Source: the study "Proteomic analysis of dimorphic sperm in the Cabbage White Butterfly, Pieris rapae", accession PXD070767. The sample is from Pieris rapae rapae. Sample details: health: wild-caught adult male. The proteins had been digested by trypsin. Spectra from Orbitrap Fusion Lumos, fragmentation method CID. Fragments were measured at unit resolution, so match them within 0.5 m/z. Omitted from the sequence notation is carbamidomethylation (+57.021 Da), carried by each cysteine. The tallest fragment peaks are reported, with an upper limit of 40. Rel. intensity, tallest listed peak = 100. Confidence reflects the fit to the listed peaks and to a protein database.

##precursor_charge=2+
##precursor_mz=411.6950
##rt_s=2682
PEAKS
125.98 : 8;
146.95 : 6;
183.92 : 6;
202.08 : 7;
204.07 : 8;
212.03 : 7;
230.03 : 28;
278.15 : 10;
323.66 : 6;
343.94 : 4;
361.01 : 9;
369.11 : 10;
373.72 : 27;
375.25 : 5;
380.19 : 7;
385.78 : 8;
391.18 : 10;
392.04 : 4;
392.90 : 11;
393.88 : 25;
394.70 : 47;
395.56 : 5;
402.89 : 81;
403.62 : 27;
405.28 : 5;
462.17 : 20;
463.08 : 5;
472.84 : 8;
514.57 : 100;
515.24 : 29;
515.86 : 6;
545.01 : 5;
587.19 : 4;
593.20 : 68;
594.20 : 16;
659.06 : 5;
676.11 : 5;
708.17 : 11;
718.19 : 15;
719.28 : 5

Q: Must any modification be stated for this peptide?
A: No modifications to list.

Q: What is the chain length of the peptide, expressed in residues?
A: The peptide has 7 residues.

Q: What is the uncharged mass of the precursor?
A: 821.375 Da. Working: subtract the proton mass 1.00728 from the m/z, then multiply by 2.

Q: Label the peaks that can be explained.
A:
y1 +K 146.95
y2 +M 278.15
y3 +L 391.18
y4 +A 462.17
y5 +M 593.20
y6 +D 708.17
b2 +ND 230.03
b3 +M 361.01
b5 +AL 545.01
b6 +M 676.11
b2-H2O 212.03
b3-NH3 343.94
b6-NH3 659.06
a2 202.08
precursor-H2O(2+) 402.89
precursor-NH3(2+) 403.62
y4 isotope 463.08
y5 isotope 594.20

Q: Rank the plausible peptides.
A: NDMALMK
Confidence: 0.99
Close rivals: n/a

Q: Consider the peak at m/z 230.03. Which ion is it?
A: Ion: b2. m/z: 230.03. Corresponds to the first 2 residues (ND), charge 1+.

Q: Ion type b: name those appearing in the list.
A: b2, b3, b5 and b6.

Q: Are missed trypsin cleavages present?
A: Count: 0.